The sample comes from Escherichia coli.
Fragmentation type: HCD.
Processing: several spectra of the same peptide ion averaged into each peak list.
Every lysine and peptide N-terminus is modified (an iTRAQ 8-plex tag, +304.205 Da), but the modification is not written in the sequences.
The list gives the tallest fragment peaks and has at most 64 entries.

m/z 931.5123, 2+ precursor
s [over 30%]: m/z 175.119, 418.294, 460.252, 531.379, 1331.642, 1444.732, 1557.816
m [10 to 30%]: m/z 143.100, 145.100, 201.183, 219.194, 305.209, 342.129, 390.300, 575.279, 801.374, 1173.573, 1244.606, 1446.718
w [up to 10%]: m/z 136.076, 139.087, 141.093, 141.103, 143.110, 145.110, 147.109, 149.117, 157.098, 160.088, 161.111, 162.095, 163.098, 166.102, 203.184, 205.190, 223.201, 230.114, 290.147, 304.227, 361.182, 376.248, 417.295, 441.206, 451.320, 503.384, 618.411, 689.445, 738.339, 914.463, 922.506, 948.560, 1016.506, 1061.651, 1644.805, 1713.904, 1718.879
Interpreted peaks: y1 +R at 175.119; y2 +D at 290.147; y3 +A at 361.182; y4 +V at 460.252; y5 +D at 575.279; y7 +PE at 801.374; y8 +L at 914.463; y11 +GTT at 1173.573; y12 +A at 1244.606; y13 +S at 1331.642; y14 +I at 1444.732; b1 +L at 418.294; b2 +I at 531.379; b3 +S at 618.411; b4 +A at 689.445; b7 +GTT at 948.560; b8 +L at 1061.651; a1 at 390.300; a2 at 503.384; p-H2O++ at 922.506; AGT internal at 230.114; PED internal at 342.129; intact tag at 305.209
Sequence: LISAGTTLPEDVADR
Confidence: 99%
PTMs: only the fixed ones | Calculated monoisotopic mass: 1861.0100 Da | Intensity explained: 65% | Source protein: Holliday junction branch migration complex subunit RuvB (ruvB, P0A812) | Protein positions: 7-21 | Species: Escherichia coli